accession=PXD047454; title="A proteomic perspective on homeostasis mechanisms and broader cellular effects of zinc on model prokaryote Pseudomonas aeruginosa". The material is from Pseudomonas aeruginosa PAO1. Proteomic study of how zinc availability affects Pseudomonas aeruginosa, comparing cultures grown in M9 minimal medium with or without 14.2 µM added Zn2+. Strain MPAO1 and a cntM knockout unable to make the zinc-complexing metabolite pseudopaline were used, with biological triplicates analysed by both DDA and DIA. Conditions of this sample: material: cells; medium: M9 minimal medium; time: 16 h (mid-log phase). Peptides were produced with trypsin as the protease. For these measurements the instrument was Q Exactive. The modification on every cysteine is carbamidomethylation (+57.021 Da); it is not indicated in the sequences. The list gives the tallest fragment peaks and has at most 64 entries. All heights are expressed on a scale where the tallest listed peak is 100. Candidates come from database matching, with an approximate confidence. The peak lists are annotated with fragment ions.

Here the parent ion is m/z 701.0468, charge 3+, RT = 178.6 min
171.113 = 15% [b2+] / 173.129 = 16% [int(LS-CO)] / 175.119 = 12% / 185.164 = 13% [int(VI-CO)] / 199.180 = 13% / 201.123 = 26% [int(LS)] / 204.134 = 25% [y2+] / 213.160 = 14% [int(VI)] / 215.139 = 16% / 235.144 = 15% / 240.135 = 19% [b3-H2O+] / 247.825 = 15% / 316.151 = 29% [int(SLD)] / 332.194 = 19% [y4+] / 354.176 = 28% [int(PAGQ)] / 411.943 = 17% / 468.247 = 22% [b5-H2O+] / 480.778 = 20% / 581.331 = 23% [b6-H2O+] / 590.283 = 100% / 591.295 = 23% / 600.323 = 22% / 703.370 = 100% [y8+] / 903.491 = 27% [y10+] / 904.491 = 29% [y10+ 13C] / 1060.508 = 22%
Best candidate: GLSLDIPAGQFVTVIGSNGAGK
ID confidence: probable, 90%
Other possibilities: none
Molecular formula: C93H153N25O30
Monoisotopic mass: 2100.1215 Da
Matched intensity: 60%
Backbone bonds with an ion: 5 of 21
Precursor neutral mass: 2100.119 Da